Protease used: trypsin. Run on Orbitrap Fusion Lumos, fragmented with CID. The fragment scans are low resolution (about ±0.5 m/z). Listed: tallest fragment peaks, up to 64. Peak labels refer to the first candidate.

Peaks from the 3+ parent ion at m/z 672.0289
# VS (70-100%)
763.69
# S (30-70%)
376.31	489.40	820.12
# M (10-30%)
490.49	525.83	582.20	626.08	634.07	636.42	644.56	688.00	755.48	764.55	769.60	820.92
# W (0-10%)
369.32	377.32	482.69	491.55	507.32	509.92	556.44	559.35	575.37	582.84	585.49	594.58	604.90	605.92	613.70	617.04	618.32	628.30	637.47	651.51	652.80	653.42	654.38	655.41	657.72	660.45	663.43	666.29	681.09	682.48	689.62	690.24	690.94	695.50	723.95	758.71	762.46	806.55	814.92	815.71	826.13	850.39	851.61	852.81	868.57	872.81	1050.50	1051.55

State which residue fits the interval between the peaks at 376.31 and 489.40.
Gap: 113.09 | Match: leucine or isoleucine (L/I) | Residue mass: 113.08

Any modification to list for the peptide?
Yes. Modification entry: a TMT 6/10/11-plex tag on the N-terminus, carbamidomethylation on C2 and a TMT 6/10/11-plex tag on K13.

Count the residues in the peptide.
A total of 13 residues.

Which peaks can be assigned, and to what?
376.31 y(1)
377.32 y(1) iso1
489.40 y(2)
490.49 y(2) iso1
525.83 b(7)^2
582.20 b(8)^2
626.08 b(9)^2
636.42 y(3)
637.47 y(3) iso1
763.69 b(11)^2
820.12 b(12)^2
850.39 b(5)
1050.50 b(7)

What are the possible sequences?
[TMT6plex]-EC[Carbamidomethyl]MTVAEISQFLK[TMT6plex] (prob. 99%)

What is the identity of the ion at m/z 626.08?
The ion at m/z 626.08 is b(9)^2, corresponding to the first 9 residues (ECMTVAEIS), charge 2+.